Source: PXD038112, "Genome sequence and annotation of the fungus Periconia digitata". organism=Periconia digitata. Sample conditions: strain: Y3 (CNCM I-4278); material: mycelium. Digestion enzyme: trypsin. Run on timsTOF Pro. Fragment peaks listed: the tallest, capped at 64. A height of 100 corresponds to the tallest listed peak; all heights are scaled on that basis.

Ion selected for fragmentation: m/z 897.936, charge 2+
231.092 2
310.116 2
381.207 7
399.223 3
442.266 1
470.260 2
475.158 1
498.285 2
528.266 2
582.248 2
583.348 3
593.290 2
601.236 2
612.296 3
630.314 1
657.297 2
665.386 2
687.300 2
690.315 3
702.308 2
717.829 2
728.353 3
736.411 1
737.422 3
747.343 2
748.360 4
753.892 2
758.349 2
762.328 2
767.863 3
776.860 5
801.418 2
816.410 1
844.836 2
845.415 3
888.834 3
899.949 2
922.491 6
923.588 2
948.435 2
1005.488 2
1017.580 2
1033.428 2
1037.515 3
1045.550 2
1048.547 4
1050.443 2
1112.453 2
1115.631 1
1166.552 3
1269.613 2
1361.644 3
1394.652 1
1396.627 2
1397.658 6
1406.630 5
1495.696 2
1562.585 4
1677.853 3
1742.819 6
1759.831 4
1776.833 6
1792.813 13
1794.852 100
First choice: EIGVETEDGEALELYK
P(correct): 0.99
Mods: none
Monoisotopic mass: 1793.8571 Da
Bonds covered: 9 of 15
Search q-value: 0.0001
Protein match: 2-oxoisovalerate dehydrogenase subunit alpha (PDIGIT_LOCUS3412, A0A9W4U9Y2)
Observed mass: 1793.857 Da
Identified fragments: p at 1794.85, b4-H2O at 381.21, y8 at 922.49, y14++ at 776.86, y13++ at 748.36, y9 at 1037.52, y12-NH3++ at 690.32, y14-H2O++ at 767.86, y10 at 1166.55, b4 at 399.22, b7 at 758.35, b11-H2O at 1112.45, y5 at 665.39, y13 at 1495.70, y12 at 1396.63, b5 at 528.27, y6 at 736.41